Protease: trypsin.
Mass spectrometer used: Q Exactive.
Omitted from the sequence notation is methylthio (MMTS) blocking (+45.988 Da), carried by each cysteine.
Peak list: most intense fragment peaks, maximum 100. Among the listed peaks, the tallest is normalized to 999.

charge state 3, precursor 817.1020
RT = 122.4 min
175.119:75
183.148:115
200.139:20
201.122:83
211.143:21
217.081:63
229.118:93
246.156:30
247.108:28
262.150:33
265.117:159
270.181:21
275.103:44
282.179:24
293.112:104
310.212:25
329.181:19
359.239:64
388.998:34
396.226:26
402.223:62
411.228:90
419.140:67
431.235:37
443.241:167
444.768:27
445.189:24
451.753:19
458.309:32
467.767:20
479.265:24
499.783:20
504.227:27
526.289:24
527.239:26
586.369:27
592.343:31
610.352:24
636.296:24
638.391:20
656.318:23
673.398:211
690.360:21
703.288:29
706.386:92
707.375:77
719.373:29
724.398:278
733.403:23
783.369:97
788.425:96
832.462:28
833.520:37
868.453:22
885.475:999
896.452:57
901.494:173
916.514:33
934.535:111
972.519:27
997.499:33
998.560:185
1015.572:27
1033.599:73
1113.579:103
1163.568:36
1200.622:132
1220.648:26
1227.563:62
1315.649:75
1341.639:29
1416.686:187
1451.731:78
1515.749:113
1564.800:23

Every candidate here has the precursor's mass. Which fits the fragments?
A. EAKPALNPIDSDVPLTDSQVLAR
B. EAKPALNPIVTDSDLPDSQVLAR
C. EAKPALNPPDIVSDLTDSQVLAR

Select B (EAKPALNPIVTDSDLPDSQVLAR).

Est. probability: 99%
Annotation:
- y1, 175.119
- y2, 246.156
- y3, 359.239
- y4, 458.309
- y5, 586.369
- y6, 673.398
- y7, 788.425
- y8, 885.475
- y8++, 443.241
- y9, 998.560
- y9++, 499.783
- y10, 1113.579
- y11, 1200.622
- y12, 1315.649
- y13, 1416.686
- y14, 1515.749
- b3, 329.181
- b6, 610.352
- b7, 724.398
- b8++, 411.228
- b9, 934.535
- b9++, 467.767
- b10, 1033.599
- b14, 1451.731
- b15, 1564.800
- y8-NH3, 868.453
- b5-H2O, 479.265
- b6-H2O, 592.343
- b7-H2O, 706.386
- b7-NH3, 707.375
- b8-H2O++, 402.223
- b9-H2O, 916.514
- int. PI-CO, 183.148
- int. AK, 200.139
- int. VT, 201.122
- int. PI, 211.143
- int. TD, 217.081
- int. DL, 229.118
- int. PAL, 282.179
- int. PIV, 310.212
- int. PALN, 396.226
- int. TDSD, 419.140
- int. PIVTD, 526.289